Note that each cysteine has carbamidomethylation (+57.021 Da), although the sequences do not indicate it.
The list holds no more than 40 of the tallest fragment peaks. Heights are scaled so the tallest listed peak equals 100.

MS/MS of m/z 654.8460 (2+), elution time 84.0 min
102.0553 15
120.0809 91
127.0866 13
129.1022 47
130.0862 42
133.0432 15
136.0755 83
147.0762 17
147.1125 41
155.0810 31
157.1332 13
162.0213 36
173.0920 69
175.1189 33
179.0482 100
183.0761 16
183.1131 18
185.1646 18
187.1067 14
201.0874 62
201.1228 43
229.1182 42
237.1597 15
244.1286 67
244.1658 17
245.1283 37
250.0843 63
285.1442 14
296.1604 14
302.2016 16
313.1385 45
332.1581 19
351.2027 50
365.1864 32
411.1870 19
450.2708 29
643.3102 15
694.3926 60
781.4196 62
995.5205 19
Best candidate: EALDVSPFVGFK (99%)
Modified residues: none; Precursor mass error: +1.0 ppm; Intensity explained: 54%; Backbone bonds with an ion: 7 of 11; Protein: riboflavin kinase (PHATRDRAFT_12172, B7FXN4); Stretches of unproven order: E1-A2, D4-V5, P7-F8, G10-F11
Peak labels: a(1) (102.0553), immonium F (120.0809), y(1)-H2O (129.1022), y(1)-NH3 (130.0862), y(1) (147.1125), a(2) (173.0920), b(2)-H2O (183.0761), int(VS) (187.1067), b(2) (201.0874), int(LD-CO) (201.1228), int(LD) (229.1182), int(PF) (245.1283), b(3)-H2O (296.1604), int(SPF) (332.1581), y(3) (351.2027), b(4)-H2O (411.1870), y(4) (450.2708), y(6) (694.3926), y(7) (781.4196), y(9) (995.5205)

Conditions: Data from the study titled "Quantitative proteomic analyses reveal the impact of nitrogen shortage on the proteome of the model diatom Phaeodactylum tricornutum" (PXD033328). Derived from Phaeodactylum tricornutum. Recorded for this sample: strain: Pt1 CCMP2561; material: cells; time: 7 days. For digestion, trypsin was used. MS instrument: Q Exactive HF | fragmentation: HCD.